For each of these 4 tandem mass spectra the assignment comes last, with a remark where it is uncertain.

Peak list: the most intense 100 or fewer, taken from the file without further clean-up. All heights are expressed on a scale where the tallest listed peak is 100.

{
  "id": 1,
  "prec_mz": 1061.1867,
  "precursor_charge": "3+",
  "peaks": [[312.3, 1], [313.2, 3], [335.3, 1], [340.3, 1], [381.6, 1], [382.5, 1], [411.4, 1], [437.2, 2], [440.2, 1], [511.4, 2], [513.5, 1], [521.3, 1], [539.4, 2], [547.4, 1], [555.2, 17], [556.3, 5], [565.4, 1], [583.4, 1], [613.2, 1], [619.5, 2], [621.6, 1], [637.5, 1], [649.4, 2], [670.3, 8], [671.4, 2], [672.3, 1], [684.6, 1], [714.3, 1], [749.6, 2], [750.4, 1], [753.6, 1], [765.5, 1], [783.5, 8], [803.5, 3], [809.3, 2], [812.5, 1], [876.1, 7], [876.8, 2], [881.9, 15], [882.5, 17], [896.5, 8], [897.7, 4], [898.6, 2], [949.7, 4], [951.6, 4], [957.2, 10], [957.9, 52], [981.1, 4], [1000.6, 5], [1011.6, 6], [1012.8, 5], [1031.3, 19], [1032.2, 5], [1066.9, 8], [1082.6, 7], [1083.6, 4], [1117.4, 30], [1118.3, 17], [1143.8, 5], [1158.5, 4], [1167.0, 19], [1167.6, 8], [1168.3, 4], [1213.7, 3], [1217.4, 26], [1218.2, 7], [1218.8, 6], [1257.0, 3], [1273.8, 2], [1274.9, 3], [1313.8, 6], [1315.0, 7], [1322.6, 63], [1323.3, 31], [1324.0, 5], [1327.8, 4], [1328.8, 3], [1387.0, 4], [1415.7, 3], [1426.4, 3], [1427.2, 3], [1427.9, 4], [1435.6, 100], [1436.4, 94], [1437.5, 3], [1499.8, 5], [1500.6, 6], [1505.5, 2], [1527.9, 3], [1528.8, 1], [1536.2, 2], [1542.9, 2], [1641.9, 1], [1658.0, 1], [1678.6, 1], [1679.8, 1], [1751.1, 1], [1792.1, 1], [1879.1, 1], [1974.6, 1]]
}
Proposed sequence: IAGAPEPLTVTAPSLTIAENMADLIDGYC[Carbamidomethyl]R, carrying a sodium ion in place of a proton (+21.982 Da) at an undetermined site
Confidence in the match: highly likely
Peak labels:
  555.2 y4
  670.3 y5
  783.5 y6
  896.5 y7
  1011.6 y8
  1082.6 y9
  1213.7 y10
  1327.8 y11
  882.5 y15^2
  1031.3 y18^2
  1066.9 y19^2
  1117.4 y20^2
  1167.0 y21^2
  1217.4 y22^2
  1273.8 y23^2
  1322.6 y24^2
  1387.0 y25^2
  1435.6 y26^2
  313.2 b4
  539.4 b6
  749.6 b8
  949.7 b10
  1218.8 b13
  1143.8 b23^2
  1257.0 b25^2
  1426.4 y26-H2O^2
  556.3 y4 13C
  671.4 y5 13C
  750.4 b8 13C
  897.7 y7 13C
  1083.6 y9 13C
  1328.8 y11 13C

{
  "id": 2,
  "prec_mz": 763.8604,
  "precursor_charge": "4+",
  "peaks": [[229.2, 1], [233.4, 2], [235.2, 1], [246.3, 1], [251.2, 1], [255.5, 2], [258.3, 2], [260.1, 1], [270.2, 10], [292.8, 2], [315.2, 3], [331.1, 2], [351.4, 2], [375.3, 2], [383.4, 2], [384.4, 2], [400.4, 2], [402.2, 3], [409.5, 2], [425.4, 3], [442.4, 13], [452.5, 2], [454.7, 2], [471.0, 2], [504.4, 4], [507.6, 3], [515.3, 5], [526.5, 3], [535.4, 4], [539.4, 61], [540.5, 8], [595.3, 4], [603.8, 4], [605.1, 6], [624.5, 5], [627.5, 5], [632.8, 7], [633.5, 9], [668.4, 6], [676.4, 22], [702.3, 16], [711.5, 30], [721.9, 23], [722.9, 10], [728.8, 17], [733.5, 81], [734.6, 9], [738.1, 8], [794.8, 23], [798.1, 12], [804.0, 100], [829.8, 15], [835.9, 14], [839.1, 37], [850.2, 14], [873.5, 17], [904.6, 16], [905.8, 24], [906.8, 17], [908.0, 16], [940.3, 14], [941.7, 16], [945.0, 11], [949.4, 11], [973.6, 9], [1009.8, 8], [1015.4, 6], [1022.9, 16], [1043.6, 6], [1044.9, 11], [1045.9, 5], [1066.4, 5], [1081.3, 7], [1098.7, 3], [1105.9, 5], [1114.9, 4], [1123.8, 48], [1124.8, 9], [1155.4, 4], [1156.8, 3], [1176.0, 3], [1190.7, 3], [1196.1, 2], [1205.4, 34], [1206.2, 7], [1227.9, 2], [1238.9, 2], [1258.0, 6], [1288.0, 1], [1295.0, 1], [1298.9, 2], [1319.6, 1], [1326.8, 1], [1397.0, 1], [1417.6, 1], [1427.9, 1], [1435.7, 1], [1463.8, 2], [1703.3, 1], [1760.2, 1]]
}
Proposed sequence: SGDAAIVDM[Carbamidomethyl]VPGKPMC[Carbamidomethyl]VESFSDYPPLGR
Confidence in the match: less likely
Lower-ranked matches: SGDAAIVDMVPGKPM[Carbamidomethyl]C[Carbamidomethyl]VESFSDYPPLGR [less likely]
Peak labels for the leading candidate:
  442.4 y4
  539.4 y5
  270.2 y5^2
  702.3 y6
  409.5 y7^2
  904.6 y8
  526.5 y9^2
  829.8 y14^2
  402.2 b5
  515.3 b6
  1176.0 b22^2
  425.4 y4-NH3
  711.5 b8-H2O
  949.4 b18-H2O^2 or b18-NH3^2
  540.5 y5 13C

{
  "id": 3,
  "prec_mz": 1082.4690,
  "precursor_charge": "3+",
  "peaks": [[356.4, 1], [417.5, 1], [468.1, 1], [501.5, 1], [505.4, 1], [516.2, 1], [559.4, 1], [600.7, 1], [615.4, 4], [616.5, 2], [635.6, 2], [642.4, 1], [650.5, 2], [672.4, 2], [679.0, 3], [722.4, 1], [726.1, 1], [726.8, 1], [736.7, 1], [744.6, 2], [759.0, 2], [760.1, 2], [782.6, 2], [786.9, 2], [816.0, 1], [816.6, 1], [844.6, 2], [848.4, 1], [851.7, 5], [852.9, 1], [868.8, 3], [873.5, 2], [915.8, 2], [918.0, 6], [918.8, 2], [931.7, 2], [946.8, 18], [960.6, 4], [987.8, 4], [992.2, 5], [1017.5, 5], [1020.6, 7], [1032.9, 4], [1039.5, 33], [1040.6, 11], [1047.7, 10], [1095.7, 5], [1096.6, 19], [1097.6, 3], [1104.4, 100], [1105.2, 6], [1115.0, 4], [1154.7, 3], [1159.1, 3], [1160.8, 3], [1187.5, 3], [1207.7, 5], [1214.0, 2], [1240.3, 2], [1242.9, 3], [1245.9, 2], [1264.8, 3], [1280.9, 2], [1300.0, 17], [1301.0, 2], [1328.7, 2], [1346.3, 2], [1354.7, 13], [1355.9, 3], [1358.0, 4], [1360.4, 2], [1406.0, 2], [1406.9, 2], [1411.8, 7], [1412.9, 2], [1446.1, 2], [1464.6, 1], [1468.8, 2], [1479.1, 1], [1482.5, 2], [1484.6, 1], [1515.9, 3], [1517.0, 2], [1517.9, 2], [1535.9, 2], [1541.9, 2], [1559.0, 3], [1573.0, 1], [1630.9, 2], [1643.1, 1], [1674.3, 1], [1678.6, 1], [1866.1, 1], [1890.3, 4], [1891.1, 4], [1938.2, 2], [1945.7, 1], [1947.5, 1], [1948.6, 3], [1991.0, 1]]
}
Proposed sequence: YEEPEYDIPAFGFDSE[Carbamidomethyl]PELSEEPVEDR
Confidence in the match: less likely
Lower-ranked matches: YEEPEYDIPAFGFDSEPELSE[Carbamidomethyl]EPVEDR [less likely]; YEEPEYDIPAFGFDSEPE[Carbamidomethyl]LSEEPVEDR [less likely]; YEEPEYDIPAFGFD[Carbamidomethyl]SEPELSEEPVEDR [less likely]
Peak labels for the leading candidate:
  615.4 y5
  873.5 y7
  960.6 y8
  844.6 y14^2
  918.0 y15^2
  946.8 y16^2
  1104.4 y19^2
  1160.8 y20^2
  1300.0 y22^2
  1541.9 y26^2
  1039.5 b8
  1207.7 b10
  1354.7 b11
  1411.8 b12
  1559.0 b13
  1242.9 b21-H2O^2
  1040.6 b8 13C

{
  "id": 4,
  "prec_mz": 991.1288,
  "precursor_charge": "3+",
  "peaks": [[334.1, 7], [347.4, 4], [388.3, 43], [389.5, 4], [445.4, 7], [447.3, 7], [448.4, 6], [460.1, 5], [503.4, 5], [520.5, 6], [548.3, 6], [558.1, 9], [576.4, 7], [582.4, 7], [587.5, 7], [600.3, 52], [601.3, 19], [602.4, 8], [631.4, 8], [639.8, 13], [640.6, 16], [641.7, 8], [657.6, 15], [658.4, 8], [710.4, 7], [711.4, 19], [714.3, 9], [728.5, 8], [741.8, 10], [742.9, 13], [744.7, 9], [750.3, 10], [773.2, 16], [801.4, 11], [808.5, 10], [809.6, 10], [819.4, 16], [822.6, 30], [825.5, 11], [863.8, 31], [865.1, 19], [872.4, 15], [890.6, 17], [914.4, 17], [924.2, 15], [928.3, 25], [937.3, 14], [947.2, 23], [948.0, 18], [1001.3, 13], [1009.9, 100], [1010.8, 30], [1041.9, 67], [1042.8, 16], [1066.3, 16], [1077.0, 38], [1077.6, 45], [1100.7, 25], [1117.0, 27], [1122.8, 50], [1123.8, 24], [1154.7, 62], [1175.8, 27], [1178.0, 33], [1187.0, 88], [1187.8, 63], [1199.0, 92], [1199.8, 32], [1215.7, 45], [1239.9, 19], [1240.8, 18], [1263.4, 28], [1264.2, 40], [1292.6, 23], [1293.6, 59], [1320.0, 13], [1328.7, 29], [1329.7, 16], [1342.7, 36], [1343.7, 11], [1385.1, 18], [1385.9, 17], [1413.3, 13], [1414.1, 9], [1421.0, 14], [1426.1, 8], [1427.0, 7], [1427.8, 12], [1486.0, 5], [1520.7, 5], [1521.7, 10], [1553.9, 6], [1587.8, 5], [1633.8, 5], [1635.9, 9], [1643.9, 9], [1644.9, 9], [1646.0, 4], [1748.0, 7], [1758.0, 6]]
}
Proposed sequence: FGELEGWAPSH[Carbamidomethyl]YLVLDENEQPDPSGK
Confidence in the match: more likely than not
Peak labels:
  388.3 y4
  503.4 y5
  600.3 y6
  728.5 y7
  1215.7 y11
  1328.7 y12
  1427.8 y13
  714.3 y13^2
  1041.9 y18^2
  1077.0 y19^2
  1199.0 y21^2
  1263.4 y22^2
  1320.0 y23^2
  334.1 b3
  447.3 b4
  576.4 b5
  819.4 b7
  890.6 b8
  773.2 b13^2
  1643.9 b14
  822.6 b14^2
  1001.3 b17^2
  1122.8 b19^2
  1187.0 b20^2
  1292.6 b22^2
  1385.1 b24^2
  582.4 y6-H2O
  710.4 y7-H2O
  711.4 y7-NH3
  801.4 b7-H2O
  872.4 b8-H2O
  548.3 a5
  389.5 y4 13C
  601.3 y6 13C
  1329.7 y12 13C
  1644.9 b14 13C

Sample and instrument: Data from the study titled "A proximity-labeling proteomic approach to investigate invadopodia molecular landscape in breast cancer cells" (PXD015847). The origin of the sample is Homo sapiens. enzyme=trypsin. Instrument of acquisition: LTQ Orbitrap Velos. Fragment m/z values are accurate only to about 0.5.